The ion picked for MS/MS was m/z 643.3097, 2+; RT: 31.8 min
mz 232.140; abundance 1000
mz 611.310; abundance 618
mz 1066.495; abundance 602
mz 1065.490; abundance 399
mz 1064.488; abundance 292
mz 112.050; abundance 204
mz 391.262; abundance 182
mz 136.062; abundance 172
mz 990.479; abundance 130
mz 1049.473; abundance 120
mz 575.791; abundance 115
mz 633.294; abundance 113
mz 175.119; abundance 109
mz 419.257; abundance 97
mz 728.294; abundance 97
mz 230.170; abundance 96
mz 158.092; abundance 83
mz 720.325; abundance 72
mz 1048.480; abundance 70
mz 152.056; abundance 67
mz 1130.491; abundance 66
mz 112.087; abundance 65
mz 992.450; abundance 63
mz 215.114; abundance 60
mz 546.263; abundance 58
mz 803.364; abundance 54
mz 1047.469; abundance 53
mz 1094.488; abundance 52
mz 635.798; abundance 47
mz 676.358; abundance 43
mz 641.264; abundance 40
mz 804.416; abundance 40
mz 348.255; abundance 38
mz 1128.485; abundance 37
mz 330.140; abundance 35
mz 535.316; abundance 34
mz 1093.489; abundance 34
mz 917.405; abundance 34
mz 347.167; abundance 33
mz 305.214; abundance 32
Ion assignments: 112.087 Imm-R-NH3; 158.092 y1-NH3; 175.119 y1; 215.114 y2-NH3; 232.140 y2; 305.214 whole tag; 330.140 y3-NH3; 347.167 y3; 391.262 a1; 419.257 b1; 546.263 y6; 611.310 parent-CH4SO++; 633.294 y7; 676.358 b4-CH4SO; 720.325 y8; 803.364 y9-CH4SO; 804.416 b6-CH4SO; 990.479 b8-CH4SO; 1093.489 b9-H2O
Proposed sequence: (tmtpro)-NM(ox)SSAGADGR (firm)
PTMs: a TMTpro tag on the N-terminus and oxidation on M2 | Formula: C43[13C]7H85N15[15N]2O20S | Error: -0.4 ppm | Matched intensity: 51% | Cleavages seen: 7 of 9 | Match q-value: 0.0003 | Protein: Plakophilin-2 (PKP2, Q99959) | Residues the ladder does not order: A5-A7

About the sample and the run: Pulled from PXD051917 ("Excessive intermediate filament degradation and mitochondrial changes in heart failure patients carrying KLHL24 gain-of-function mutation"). Sample: Homo sapiens. The study asks how a gain-of-function mutation in the ubiquitin ligase adaptor KLHL24 causes heart failure. It compares patient-derived induced pluripotent stem cell cardiomyocytes carrying the mutation with gene-repaired isogenic controls by TMT proteomics, and patient left ventricle tissue with control tissue by label-free proteomics. Enzymatic digestion was performed using trypsin. Tandem mass spectra were obtained on Orbitrap Exploris 480 by means of HCD fragmentation.